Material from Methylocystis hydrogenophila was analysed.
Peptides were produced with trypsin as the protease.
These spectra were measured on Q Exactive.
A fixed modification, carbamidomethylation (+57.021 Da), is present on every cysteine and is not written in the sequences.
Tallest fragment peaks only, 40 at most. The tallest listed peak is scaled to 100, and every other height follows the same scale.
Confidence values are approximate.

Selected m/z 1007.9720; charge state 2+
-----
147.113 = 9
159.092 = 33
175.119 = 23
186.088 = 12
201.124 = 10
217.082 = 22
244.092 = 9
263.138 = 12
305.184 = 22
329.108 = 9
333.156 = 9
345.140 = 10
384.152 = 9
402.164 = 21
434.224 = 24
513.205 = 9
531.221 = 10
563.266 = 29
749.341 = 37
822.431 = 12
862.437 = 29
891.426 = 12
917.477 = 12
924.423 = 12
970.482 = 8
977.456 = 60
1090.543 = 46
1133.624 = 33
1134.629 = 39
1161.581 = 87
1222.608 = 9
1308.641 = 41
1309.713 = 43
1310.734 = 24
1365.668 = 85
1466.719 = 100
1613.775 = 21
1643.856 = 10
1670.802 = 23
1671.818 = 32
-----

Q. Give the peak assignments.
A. y13 at 1466.72, y10 at 1161.58, y12 at 1365.67, y8 at 977.46, y9 at 1090.54, y11 at 1308.64, y6 at 749.34, Imm-W at 159.09, y15 13C at 1671.82, y7 at 862.44, y5 at 563.27, y4 at 434.22, y15 at 1670.80, y3 at 305.18, b2 at 217.08, b4 at 402.16, y14 at 1613.78, int. QG at 186.09, y16-NH3²⁺ at 891.43, b5-H2O at 531.22, b3 at 345.14, y2-NH3 at 201.12, int. DQ at 244.09, y1 at 147.11, int. QGF at 333.16, b4-H2O at 384.15

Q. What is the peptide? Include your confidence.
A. {"TDQGFTGFAIDLWEESAK": "99%"}